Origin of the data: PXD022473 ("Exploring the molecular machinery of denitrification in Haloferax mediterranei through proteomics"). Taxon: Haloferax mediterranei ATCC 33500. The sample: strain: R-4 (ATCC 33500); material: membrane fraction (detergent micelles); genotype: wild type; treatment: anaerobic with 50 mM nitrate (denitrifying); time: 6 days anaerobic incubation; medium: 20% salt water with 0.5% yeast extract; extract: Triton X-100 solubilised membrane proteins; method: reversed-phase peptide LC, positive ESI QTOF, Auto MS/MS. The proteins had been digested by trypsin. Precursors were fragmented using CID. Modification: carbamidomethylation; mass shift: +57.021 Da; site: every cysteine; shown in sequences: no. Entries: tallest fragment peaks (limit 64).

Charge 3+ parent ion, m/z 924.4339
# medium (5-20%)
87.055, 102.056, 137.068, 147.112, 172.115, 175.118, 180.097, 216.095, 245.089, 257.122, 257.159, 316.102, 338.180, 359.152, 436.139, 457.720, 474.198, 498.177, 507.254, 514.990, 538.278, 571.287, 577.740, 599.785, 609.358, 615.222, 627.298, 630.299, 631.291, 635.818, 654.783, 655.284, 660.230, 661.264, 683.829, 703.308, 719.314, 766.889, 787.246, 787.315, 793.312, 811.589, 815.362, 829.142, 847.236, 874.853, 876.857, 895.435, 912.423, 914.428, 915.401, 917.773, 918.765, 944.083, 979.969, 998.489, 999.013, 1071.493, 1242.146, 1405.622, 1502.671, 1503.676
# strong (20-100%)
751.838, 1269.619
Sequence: no peptide assigned
Precursor neutral mass: 2770.280 Da